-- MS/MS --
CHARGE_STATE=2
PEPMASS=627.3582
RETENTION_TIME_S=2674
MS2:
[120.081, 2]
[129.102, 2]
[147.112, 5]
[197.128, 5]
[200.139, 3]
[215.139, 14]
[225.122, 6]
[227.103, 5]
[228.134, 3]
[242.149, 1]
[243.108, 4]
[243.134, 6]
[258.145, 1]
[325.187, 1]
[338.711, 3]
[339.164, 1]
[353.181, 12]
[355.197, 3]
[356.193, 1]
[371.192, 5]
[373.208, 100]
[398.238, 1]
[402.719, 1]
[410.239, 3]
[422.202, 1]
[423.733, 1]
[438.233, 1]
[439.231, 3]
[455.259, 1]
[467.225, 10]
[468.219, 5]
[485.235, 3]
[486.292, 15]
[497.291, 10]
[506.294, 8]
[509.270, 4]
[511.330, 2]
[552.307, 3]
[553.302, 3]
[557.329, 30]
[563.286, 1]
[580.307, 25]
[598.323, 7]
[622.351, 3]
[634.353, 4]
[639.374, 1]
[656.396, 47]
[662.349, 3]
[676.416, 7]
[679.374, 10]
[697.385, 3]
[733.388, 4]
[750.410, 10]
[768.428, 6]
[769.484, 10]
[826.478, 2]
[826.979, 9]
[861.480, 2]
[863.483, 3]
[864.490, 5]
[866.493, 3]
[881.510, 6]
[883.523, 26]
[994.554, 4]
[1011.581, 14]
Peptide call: ELQNLVAIPEK
ID confidence: very strong
Chemical formula: C56H96N14O18
Theoretical neutral mass: 1252.7027 Da
Share of listed intensity explained: 84%
Protein match: bMERB domain-containing protein 1 (BMERB1, Q96MC5)
Species: Homo sapiens
Fragment ions: y3 = 373.208, y6 = 656.396, y5 = 557.329, y8 = 883.523, b5-H2O = 580.307, y4 = 486.292, y9 = 1011.581, a2 = 215.139, b3-H2O = 353.181, y7 = 769.484, y9-H2O 2+ = 497.291, b4-H2O = 467.225, b7-H2O = 750.410, b6-H2O = 679.374, y9 2+ = 506.294, b5 = 598.323, b2-H2O = 225.122, b7 = 768.428, b2 = 243.134, b8 = 881.510, int PE = 227.103, y1 = 147.112, b3 = 371.192, y9-NH3 = 994.554, int QN = 243.108, b4 = 485.235, b6 = 697.385, int NL-CO = 200.139, y3-H2O = 355.197, y8-NH3 = 866.493, int NL = 228.134, y1-H2O = 129.102, int LQ = 242.149, y6-NH3 = 639.374, int LQN = 356.193, int NLVA = 398.238, int QNLV = 455.259, y2-H2O = 258.145

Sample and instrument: This one is from Homo sapiens. The peptide ions were fragmented by HCD.